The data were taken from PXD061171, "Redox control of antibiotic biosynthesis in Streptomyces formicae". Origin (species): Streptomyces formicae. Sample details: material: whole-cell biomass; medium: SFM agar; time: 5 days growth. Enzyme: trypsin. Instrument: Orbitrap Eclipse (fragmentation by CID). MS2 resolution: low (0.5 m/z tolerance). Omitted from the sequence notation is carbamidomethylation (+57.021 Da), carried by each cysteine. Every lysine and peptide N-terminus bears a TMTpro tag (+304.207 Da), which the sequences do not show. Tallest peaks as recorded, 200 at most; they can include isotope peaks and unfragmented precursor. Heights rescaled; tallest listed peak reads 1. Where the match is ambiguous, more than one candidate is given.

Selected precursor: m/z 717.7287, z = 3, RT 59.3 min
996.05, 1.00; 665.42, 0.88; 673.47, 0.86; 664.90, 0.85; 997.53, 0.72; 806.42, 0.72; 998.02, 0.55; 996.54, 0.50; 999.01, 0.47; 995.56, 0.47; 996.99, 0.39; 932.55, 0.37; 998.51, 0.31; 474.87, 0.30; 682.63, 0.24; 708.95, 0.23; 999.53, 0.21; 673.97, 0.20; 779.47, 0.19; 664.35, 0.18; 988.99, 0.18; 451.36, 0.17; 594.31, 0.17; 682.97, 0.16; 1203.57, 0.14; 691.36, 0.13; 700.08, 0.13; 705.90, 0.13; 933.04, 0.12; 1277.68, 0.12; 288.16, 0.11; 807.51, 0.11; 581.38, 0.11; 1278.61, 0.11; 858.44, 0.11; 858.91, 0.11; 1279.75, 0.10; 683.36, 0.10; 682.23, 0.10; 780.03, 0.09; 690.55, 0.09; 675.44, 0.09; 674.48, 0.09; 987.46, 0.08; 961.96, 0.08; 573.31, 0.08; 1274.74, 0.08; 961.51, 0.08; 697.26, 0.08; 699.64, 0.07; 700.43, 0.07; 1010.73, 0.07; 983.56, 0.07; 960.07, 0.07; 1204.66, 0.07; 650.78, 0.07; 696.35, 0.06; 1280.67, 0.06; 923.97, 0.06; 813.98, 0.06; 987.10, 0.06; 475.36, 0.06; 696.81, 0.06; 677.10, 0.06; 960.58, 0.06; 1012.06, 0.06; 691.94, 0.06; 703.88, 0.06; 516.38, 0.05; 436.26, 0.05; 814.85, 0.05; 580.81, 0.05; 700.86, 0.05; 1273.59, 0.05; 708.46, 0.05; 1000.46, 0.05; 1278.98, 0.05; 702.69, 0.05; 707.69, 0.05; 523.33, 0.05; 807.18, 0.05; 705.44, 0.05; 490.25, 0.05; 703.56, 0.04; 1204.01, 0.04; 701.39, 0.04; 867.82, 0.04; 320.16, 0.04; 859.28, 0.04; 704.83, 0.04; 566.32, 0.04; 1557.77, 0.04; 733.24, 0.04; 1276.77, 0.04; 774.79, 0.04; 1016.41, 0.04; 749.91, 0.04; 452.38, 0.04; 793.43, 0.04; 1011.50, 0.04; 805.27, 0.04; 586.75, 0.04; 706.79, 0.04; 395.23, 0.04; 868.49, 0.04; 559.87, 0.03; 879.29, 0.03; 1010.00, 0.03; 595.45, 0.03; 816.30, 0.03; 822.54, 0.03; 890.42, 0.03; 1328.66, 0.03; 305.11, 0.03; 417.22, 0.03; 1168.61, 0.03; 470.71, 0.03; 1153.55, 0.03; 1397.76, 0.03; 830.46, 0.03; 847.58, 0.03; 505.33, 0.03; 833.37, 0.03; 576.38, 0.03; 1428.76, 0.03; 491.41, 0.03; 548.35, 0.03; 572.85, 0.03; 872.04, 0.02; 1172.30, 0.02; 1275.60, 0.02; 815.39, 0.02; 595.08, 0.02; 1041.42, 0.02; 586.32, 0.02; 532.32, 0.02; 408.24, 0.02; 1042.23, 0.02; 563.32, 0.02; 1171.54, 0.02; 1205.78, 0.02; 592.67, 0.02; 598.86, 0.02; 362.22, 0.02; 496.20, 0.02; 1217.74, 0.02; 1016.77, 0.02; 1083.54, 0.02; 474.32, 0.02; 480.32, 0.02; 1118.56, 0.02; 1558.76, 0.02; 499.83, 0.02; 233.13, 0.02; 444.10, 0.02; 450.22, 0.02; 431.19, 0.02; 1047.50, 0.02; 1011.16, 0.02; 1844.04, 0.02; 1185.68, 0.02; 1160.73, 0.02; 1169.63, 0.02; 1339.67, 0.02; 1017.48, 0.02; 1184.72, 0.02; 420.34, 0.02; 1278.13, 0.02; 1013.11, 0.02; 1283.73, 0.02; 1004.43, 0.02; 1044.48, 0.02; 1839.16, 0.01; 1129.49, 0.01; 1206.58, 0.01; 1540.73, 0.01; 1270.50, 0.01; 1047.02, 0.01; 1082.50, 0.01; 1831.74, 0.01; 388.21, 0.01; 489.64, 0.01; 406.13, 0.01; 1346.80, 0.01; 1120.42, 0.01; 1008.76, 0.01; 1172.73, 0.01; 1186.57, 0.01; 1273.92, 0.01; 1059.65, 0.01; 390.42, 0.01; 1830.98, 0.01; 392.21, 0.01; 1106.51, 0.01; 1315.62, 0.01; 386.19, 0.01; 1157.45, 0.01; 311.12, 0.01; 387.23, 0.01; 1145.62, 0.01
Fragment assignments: 288.16 is y2+ +LR, 417.22 is y3+ +E, 516.38 is y4+ +V, 474.87 is y5++ +K, 1217.74 is y8+ +GPD, 673.47 is y9++ +Q, 1557.77 is y11+ +PD, 779.47 is y11++, 858.44 is y13++ +SA, 436.26 is b1+ +M, 523.33 is b2+ +S, 594.31 is b3+ +A, 691.36 is b4+ +P, 806.42 is b5+ +D, 1203.57 is b9+, 932.55 is b12++ +KVE, 988.99 is b13++ +L, 664.35 is y9-H2O++, 505.33 is b2-H2O+, 408.24 is a1+, 566.32 is a3+, 1558.76 is y11+ iso1
Rank 1: MSAPDQGPDKVELR
Estimated probability: 0.99
Share of listed intensity explained: 22%; Bond coverage: 11 of 13; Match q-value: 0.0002; Protein's organism: Streptomyces formicae